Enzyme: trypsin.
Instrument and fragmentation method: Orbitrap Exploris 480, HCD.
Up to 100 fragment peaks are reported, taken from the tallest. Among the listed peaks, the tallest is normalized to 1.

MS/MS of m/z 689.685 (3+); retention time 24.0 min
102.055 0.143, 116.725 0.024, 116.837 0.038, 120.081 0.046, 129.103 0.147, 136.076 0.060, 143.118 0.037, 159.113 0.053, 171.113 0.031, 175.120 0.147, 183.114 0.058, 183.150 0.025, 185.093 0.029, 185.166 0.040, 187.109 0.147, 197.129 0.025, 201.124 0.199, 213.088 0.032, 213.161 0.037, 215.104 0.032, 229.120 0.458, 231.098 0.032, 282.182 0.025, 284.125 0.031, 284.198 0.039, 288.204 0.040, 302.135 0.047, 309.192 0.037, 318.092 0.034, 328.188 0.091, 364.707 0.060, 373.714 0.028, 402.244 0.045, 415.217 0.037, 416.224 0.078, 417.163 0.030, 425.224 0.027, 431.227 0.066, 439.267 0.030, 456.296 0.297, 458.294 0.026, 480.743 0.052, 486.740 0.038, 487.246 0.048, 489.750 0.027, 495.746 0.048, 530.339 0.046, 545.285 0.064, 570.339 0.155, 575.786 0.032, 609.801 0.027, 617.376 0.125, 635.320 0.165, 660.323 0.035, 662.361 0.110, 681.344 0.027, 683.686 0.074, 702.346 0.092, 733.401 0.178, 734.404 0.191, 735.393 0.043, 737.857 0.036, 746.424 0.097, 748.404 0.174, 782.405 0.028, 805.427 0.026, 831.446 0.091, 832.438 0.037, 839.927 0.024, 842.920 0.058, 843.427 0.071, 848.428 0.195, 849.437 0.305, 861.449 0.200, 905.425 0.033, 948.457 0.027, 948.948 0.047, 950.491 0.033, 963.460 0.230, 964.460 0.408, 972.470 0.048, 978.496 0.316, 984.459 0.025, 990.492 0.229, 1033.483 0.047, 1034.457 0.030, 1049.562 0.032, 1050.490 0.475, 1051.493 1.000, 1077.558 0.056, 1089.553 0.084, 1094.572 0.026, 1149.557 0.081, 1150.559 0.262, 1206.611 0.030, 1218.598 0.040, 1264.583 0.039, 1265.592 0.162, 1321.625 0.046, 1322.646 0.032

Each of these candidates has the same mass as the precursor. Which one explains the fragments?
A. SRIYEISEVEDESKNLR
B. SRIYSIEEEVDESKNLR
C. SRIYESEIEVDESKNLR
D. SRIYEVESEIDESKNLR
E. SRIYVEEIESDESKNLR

Option A. Matched b and y ions stand at 23 for A, 21 for B, 17 for C, 16 for D and 16 for E.

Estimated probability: 0.98
Annotated peaks: 175.120: y1 +R | 288.204: y2 +L | 402.244: y3 +N | 530.339: y4 +K | 617.376: y5 +S | 309.192: y5²⁺ | 746.424: y6 +E | 373.714: y6²⁺ | 861.449: y7 +D | 431.227: y7²⁺ | 990.492: y8 +E | 495.746: y8²⁺ | 1089.553: y9 +V | 545.285: y9²⁺ | 1218.598: y10 +E | 609.801: y10²⁺ | 849.437: b7 | 425.224: b7²⁺ | 978.496: b8 +E | 489.750: b8²⁺ | 1077.558: b9 +V | 1206.611: b10 +E | 1321.625: b11 +D | 364.707: y6-H2O²⁺ | 843.427: y7-H2O | 972.470: y8-H2O | 486.740: y8-H2O²⁺ | 831.446: b7-H2O | 416.224: b7-H2O²⁺ | 480.743: b8-H2O²⁺ | 1049.562: a9 | 683.686: precursor-H2O³⁺ | 102.055: E immonium | 136.076: Y immonium
Likely also present: LDVSDDYNPAIR, charge 2, m/z 689.34; its peaks: 229.120: b2 | 328.188: b3 | 456.296: y4 | 570.339: y5 | 733.401: y6 | 848.428: y7 | 963.460: y8 | 1050.490: y9 | 1149.557: y10 | 1264.583: y11